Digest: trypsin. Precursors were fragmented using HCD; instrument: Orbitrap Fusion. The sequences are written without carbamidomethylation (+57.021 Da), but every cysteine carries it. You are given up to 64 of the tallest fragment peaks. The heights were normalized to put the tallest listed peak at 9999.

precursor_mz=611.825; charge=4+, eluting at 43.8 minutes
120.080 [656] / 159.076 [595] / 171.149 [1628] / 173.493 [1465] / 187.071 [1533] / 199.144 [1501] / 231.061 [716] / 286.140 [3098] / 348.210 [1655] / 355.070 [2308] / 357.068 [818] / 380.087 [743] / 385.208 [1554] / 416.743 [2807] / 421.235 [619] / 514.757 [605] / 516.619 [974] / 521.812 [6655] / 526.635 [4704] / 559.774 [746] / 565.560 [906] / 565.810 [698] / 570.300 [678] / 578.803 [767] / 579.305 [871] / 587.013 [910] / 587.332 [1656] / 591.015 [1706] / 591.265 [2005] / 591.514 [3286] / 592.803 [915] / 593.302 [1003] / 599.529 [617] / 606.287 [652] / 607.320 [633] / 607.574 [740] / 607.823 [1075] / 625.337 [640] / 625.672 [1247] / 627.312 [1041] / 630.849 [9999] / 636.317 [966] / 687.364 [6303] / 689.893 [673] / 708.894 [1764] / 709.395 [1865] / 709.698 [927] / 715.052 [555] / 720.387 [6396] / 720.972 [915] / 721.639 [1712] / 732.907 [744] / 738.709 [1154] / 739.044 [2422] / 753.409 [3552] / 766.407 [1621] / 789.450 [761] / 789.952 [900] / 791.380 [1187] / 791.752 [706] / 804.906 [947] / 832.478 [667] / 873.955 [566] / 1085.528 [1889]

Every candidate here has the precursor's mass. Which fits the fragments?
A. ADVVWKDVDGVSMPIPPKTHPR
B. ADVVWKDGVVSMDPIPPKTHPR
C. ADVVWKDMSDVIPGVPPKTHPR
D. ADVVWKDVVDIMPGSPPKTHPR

A
The b and y ion matches total 20 for A, 13 for B, 10 for C and 11 for D.

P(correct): 0.99
Ion assignments: y7 832.478, y7²⁺ 416.743, y9²⁺ +PI 521.812, y9³⁺ 348.210, y10²⁺ +M 587.332, y11²⁺ +S 630.849, y13²⁺ +GV 708.894, y14²⁺ +D 766.407, y17³⁺ +KDV 625.337, y18³⁺ +W 687.364, y19³⁺ +V 720.387, y20³⁺ +V 753.409, y21³⁺ +D 791.752, b2 +AD 187.071, b3 +V 286.140, b4 +V 385.208, b9²⁺ 514.757, b10 +G 1085.528, b11²⁺ +V 592.803, b12²⁺ +S 636.317, b12-H2O²⁺ 627.312, a2 159.076, prec-H2O⁴⁺ 607.320, prec-NH3⁴⁺ 607.574, internal VV-CO 171.149, internal VV 199.144, b11²⁺ iso1 593.302, prec-NH3⁴⁺ iso1 607.823, y17³⁺ iso1 625.672, y13²⁺ iso1 709.395